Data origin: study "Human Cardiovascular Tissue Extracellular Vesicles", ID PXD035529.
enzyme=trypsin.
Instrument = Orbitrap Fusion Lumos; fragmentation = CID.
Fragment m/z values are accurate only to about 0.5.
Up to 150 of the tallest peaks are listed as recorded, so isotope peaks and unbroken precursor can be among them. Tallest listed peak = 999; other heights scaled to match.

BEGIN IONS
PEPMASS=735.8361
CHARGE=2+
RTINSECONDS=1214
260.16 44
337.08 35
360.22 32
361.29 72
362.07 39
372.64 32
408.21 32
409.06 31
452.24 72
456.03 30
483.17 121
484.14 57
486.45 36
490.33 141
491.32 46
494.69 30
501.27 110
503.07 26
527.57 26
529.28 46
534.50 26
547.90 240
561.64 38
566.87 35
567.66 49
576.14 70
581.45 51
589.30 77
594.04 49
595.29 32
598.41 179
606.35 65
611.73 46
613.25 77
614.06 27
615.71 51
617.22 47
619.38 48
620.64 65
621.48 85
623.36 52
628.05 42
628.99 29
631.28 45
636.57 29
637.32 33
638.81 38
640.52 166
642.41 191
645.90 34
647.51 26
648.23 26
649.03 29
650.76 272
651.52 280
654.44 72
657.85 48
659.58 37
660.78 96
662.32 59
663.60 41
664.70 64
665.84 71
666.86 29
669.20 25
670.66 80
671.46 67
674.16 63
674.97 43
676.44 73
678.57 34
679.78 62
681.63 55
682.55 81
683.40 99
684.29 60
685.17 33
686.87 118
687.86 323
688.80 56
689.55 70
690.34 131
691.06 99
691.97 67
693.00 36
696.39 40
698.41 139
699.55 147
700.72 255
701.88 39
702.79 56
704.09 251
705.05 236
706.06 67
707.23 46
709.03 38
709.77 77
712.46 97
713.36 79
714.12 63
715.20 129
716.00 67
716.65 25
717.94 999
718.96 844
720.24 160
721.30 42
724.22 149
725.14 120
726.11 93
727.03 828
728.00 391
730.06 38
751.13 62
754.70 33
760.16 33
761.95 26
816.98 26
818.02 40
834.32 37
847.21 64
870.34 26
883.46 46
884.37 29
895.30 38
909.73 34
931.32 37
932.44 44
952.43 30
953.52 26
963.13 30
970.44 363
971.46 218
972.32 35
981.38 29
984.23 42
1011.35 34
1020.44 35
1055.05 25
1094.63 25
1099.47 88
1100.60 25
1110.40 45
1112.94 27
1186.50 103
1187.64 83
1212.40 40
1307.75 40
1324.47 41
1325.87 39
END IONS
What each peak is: y2 260.16, y3 361.29, y4 490.33, y5 619.38, y6 720.24, y7 883.46, y8 970.44, y9 1099.47, y10 1186.50, y11 2+ 650.76, b5 501.27, b9 981.38, b10 1110.40, b12 1324.47, y8-H2O 952.43, b5-H2O 483.17, b8-H2O 834.32, precursor-H2O 2+ 727.03, y4 M+1 491.32, y6 M+1 721.30, y7 M+1 884.37, y8 M+1 971.46, y9 M+1 1100.60, y10 M+1 1187.64
Proposed peptide: GLNSESM[+31.9898]TEETLK
How sure: 0.90
Monoisotopic mass: 1469.6556 Da
Bonds covered: 11 of 12
Source protein: Carbamoyl-phosphate synthase [ammonia], mitochondrial (CPS1, P31327)
Position in protein: 893-905
Observed mass: 1469.658 Da
Stretches of unproven order: G1-L2